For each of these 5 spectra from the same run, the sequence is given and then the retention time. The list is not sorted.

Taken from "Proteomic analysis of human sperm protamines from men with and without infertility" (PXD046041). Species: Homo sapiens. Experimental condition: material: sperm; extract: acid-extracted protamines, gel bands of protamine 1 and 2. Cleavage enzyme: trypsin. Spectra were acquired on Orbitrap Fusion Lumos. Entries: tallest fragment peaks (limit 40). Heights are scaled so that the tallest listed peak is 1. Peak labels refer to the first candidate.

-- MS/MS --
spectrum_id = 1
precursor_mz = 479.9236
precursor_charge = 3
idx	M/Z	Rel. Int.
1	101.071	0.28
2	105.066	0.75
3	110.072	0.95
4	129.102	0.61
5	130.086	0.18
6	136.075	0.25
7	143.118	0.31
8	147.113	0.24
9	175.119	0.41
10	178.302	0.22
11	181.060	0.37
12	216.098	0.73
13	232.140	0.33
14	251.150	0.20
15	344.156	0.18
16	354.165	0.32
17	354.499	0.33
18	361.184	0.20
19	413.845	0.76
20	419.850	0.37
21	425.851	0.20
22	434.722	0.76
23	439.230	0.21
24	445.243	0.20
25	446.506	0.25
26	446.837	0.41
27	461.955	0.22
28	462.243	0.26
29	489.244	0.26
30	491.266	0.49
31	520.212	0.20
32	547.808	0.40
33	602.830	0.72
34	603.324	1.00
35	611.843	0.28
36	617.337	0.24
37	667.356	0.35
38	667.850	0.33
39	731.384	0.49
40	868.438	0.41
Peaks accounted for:
101.07  Q immonium
110.07  H immonium
175.12  y1
216.10  b2
232.14  y2
251.15  internal LH
344.16  b3
361.18  y3
434.72  y7++
439.23  b4-H2O
489.24  y4
491.27  y8++
547.81  y9++
602.83  y10-H2O++
603.32  y10-NH3++
611.84  y10++
617.34  y5
667.36  y11-NH3++
731.38  y6
868.44  y7
Rank 1: SQQLLHNKQEGR
Estimated probability: 99%
Runners-up: none close
tR = 11.3 min

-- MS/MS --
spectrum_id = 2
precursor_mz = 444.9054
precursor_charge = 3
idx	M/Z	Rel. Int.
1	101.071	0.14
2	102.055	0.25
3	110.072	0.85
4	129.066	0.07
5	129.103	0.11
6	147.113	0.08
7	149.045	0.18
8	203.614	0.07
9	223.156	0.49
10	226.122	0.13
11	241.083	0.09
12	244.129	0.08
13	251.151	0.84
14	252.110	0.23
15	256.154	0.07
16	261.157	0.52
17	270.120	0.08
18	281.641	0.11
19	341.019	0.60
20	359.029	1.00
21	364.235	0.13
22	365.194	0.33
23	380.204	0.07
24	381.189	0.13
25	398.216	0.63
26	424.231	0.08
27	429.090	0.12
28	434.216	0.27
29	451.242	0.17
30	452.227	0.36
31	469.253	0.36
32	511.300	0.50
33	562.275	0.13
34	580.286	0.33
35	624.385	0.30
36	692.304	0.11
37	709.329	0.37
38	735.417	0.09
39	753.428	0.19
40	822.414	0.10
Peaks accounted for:
101.07  Q immonium
110.07  H immonium
129.10  y1-H2O
147.11  y1
223.16  a2
244.13  y2-NH3
251.15  b2
252.11  internal HN
256.15  y4++
261.16  y2
281.64  b6-H2O++
364.24  internal LLH
365.19  b4
380.20  y3-H2O
381.19  y3-NH3
398.22  y3
424.23  a5
434.22  b5-H2O
452.23  b5
511.30  y4
562.28  b6-H2O
580.29  b6
624.39  y5
692.30  b7-NH3
709.33  b7
753.43  y6
822.41  b8
Rank 1: HLGGSQQ[Deamidated]LLHNK
Estimated probability: 99%
Runners-up: none close
tR = 13.0 min

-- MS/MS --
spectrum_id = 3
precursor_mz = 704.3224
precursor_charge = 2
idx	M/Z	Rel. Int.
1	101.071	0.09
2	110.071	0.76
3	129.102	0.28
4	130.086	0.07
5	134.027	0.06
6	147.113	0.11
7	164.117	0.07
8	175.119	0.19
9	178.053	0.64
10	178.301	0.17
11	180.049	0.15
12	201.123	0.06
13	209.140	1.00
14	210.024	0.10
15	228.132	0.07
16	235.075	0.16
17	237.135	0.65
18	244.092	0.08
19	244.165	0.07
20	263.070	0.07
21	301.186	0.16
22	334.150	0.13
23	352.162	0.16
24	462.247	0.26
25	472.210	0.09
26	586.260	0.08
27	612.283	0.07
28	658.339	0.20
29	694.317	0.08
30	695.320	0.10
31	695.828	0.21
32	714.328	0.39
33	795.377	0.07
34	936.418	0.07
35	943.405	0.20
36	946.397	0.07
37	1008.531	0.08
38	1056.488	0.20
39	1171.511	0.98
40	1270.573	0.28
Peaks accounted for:
110.07  H immonium
175.12  y1
209.14  a2
228.13  internal IN
237.14  b2
334.15  b3-H2O
352.16  b3
462.25  y3
472.21  y7++
586.26  y9++
694.32  b6
695.32  parent-H2O++
714.33  y5
943.41  y7
946.40  b8
1056.49  y8
1171.51  y9
1270.57  y10
Rank 1: HVDINDHDWTR
Estimated probability: 99%
Runners-up: none close
tR = 15.1 min

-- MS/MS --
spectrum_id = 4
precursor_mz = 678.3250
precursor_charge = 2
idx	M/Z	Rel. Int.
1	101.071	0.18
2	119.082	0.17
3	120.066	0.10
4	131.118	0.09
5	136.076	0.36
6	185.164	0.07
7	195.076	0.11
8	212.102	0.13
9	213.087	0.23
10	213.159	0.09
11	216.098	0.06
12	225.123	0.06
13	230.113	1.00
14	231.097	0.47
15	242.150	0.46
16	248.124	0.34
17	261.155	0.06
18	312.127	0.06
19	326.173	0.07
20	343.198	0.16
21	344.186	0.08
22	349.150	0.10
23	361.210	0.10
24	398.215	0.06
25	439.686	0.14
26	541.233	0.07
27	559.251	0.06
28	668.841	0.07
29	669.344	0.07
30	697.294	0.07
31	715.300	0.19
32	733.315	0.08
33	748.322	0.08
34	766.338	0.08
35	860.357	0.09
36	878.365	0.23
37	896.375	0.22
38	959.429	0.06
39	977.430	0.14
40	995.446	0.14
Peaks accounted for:
101.07  Q immonium
120.07  y1
136.08  Y immonium
185.16  internal VL-CO
212.10  b2-H2O
213.09  b2-NH3
213.16  internal VL
216.10  internal SQ
230.11  b2
231.10  y2-NH3
242.15  internal LQ
248.12  y2
343.20  y3-H2O
344.19  y3-NH3
361.21  y3
541.23  b6-H2O
559.25  b6
715.30  b8-H2O
733.32  b8
878.37  b9-H2O
896.38  b9
977.43  b10-H2O
995.45  b10
Rank 1: TQGGSQSSYVLQT
Estimated probability: 99%
Runners-up: none close
tR = 18.1 min

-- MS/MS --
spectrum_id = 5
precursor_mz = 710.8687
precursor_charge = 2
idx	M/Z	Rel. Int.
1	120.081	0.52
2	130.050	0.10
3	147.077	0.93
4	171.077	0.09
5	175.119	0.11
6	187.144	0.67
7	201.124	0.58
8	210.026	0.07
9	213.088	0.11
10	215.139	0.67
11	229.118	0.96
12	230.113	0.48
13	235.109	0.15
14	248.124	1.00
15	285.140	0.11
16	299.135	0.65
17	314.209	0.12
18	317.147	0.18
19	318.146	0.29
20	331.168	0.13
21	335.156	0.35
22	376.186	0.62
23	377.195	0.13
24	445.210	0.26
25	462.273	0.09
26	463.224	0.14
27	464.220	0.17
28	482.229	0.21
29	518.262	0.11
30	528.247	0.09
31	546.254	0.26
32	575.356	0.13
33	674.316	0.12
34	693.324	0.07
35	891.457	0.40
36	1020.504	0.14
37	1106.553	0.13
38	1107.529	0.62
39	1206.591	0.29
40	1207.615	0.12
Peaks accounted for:
175.12  y1
187.14  a2
215.14  b2
314.21  b3
462.27  y4
575.36  y5
891.46  y8
1020.50  y9
1107.53  y10
1206.59  y11
Rank 1: TLVSQ[Deamidated]SNDLSSLR
Estimated probability: 99%
Runners-up: none close
tR = 20.1 min